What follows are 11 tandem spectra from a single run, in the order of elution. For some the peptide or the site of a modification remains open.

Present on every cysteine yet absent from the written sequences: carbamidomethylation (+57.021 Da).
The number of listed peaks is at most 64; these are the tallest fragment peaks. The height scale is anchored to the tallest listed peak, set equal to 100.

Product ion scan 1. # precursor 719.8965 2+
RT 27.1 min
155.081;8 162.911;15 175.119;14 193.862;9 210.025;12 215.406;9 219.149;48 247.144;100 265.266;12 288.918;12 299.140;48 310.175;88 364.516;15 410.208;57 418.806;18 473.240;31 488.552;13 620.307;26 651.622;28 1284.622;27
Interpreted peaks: nothing assigned
Match: none found
Measured neutral mass: 1437.778 Da

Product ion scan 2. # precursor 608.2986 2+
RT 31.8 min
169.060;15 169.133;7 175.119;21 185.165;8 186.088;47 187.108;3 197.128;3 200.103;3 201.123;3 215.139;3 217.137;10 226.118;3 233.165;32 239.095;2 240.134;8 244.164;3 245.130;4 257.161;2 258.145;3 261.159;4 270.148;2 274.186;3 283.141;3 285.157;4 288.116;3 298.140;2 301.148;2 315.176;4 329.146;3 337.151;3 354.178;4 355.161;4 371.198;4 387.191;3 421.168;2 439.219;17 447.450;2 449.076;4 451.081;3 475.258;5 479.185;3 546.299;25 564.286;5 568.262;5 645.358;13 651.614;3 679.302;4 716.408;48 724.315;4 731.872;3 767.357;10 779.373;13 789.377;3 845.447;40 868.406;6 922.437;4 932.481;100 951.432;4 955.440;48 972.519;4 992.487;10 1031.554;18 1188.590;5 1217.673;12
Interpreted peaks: 439.219 y3 +YEK; 568.262 y4 +E; 767.357 y6 +AQ; 868.406 y7 +T; 955.440 y8 +S; 261.159 b2 +IF; 258.145 y2-H2O; 922.437 b8-H2O; 233.165 a2; 283.141 TAQ-H2O internal; 301.148 TAQ internal; 329.146 AQE internal; 421.168 QEY internal
Match: IFSTAQEYEK
P(correct): 0.80
Also possible: something unlisted 0.20
Measured neutral mass: 1214.583 Da
Further peaks fit a co-eluting peptide: ANVSEAVANSVR (2+), giving 175.119 y1; 186.088 b2; 274.186 y2; 285.157 b3; 546.299 y5; 716.408 y7; 845.447 y8; 932.481 y9; 1031.554 y10

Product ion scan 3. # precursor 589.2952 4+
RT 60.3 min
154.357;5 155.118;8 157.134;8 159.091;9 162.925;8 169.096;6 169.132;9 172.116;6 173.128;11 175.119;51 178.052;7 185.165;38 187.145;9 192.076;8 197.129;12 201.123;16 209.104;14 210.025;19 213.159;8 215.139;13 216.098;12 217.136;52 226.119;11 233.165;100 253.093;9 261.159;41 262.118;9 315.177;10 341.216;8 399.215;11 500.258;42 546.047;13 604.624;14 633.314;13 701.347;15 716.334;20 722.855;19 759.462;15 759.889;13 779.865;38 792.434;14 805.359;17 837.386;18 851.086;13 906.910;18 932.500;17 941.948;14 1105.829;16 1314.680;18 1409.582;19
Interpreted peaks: 175.119 y1 +R; 399.215 y3 +HS; 500.258 y4 +T; 716.334 y6 +SE; 779.865 y13++; 837.386 y14++ +D; 261.159 b2 +FL; 233.165 a2; 159.091 W immonium
Match: FLVIAHDDGRWSLQSETHSR
P(correct): 0.90
Measured neutral mass: 2353.152 Da

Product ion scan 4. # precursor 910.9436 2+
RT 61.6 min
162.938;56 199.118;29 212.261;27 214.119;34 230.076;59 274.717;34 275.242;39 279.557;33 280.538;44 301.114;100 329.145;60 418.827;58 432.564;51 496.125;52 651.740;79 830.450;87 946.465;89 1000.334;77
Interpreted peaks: 830.450 y8; 214.119 b2 +VN; 329.145 b3 +D
Match: VNDAVFTEDGNQVVTGR
P(correct): 0.45
Also possible: something unlisted 0.55
Measured neutral mass: 1819.873 Da

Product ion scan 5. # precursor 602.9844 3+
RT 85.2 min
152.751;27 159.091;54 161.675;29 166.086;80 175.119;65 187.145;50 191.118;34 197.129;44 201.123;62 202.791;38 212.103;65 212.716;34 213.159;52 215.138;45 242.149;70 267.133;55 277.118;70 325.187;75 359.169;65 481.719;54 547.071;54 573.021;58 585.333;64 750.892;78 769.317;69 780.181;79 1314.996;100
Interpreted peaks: nothing assigned
Match: no confident match
Measured neutral mass: 1805.931 Da

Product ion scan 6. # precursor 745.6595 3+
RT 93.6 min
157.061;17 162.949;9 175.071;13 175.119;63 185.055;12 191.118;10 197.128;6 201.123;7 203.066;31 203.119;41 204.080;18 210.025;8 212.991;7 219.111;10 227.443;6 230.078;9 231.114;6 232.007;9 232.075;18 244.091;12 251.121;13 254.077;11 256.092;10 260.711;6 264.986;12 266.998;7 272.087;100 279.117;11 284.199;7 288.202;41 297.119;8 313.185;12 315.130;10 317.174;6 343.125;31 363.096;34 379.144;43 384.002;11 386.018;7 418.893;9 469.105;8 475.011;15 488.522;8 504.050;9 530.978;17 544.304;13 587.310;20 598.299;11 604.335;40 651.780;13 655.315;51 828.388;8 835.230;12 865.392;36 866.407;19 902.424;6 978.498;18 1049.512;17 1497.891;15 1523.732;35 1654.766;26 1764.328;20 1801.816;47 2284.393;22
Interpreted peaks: nothing assigned
Match: unassigned
Measured neutral mass: 2233.957 Da

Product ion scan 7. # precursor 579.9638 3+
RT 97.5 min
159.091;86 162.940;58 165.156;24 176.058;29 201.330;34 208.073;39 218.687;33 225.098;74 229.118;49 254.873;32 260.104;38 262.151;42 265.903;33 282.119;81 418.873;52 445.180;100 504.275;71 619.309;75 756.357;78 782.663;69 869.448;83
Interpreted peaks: nothing assigned
Match: not identified
Measured neutral mass: 1736.870 Da

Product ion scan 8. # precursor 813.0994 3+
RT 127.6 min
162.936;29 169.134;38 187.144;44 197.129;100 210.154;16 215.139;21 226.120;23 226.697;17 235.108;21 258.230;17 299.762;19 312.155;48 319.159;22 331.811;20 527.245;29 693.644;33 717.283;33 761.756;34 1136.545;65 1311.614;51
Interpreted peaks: nothing assigned
Match: not identified
Measured neutral mass: 2436.276 Da

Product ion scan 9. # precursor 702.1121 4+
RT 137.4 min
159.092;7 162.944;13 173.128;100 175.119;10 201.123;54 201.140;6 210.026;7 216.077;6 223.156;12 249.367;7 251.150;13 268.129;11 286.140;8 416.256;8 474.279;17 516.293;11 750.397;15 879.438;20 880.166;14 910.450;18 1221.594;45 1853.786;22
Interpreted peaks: 175.119 y1 +R; 474.279 y3 +WL; 750.397 y5 +FE; 879.438 y6 +E; 1221.594 y9 +NEV; 201.123 b2 +SL; 173.128 a2; 223.156 HI-CO internal; 251.150 HI internal; 268.129 PST-H2O internal; 286.140 PST internal; 159.092 W immonium
Match: SLLPSTLQHIEDIHNEVEFEWLR
P(correct): 0.90
Measured neutral mass: 2804.419 Da

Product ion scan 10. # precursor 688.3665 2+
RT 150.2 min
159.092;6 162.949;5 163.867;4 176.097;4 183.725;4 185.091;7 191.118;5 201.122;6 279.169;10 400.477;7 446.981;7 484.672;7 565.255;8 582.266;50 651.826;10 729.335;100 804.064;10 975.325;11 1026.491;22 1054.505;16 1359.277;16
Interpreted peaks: 582.266 b4; 729.335 b5 +F; 201.122 y2-H2O; 1026.491 b8-H2O
Match: RFYDFITTILS
P(correct): 0.60
Also possible: something unlisted 0.40
Measured neutral mass: 1374.718 Da

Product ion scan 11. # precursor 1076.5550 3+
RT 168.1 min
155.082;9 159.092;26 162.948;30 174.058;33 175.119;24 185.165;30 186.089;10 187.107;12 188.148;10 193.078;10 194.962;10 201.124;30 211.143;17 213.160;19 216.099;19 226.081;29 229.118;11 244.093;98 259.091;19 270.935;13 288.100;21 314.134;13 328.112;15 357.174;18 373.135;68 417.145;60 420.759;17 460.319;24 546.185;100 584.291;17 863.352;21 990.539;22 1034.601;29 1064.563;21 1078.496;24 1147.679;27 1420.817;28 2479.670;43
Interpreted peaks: nothing assigned
Match: none found
Measured neutral mass: 3226.643 Da

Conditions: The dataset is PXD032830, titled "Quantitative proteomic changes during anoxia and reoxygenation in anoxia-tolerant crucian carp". The study asks how the proteome of the anoxia-tolerant crucian carp responds to anoxia and reoxygenation. Brain, heart and liver from fish kept in normoxia, five days of anoxia, or five days of anoxia plus one day of reoxygenation (six fish per group) were analysed by label-free proteomics. The proteins underwent trypsin digestion. Data acquired on Q Exactive.